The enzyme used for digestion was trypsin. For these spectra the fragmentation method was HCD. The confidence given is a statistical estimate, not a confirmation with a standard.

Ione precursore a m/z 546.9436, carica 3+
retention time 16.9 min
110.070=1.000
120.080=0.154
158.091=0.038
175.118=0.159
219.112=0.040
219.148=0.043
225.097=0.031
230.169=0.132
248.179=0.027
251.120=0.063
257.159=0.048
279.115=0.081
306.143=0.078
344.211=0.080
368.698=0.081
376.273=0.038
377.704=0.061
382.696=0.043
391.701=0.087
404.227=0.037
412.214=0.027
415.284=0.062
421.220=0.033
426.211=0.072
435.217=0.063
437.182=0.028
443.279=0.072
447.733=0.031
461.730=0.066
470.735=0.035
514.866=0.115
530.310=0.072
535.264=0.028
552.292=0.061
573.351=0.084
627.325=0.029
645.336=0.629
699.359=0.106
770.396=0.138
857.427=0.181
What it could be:
- (+229.16)-GGVSDHSAFMFVR	99%
Formula: C70[13C]4H112N19[15N]O20S | Calculated mass: 1637.8187 Da | Error: -5.9 ppm | Measured neutral mass: 1637.809 Da | Stretches of unproven order: G1-G2, M10-V12
Peak assignments:
- 110.07: imm. H
- 120.08: imm. F
- 158.09: y1-NH3
- 175.12: y1
- 219.11: AF internal
- 225.10: HS internal
- 230.17: cleaved tag
- 251.12: FM-CO internal
- 257.16: y2-NH3
- 279.12: FM internal
- 306.14: SAF internal
- 344.21: b2
- 382.70: b6-H2O(2+)
- 391.70: b6(2+)
- 404.23: y3-NH3
- 415.28: a3
- 426.21: b7-H2O(2+)
- 435.22: b7(2+)
- 437.18: SAFM internal
- 443.28: b3
- 461.73: b8-H2O(2+)
- 470.74: b8(2+)
- 530.31: b4
- 535.26: y4-NH3
- 552.29: y4
- 627.33: b5-H2O
- 645.34: b5
- 699.36: y5
- 770.40: y6
- 857.43: y7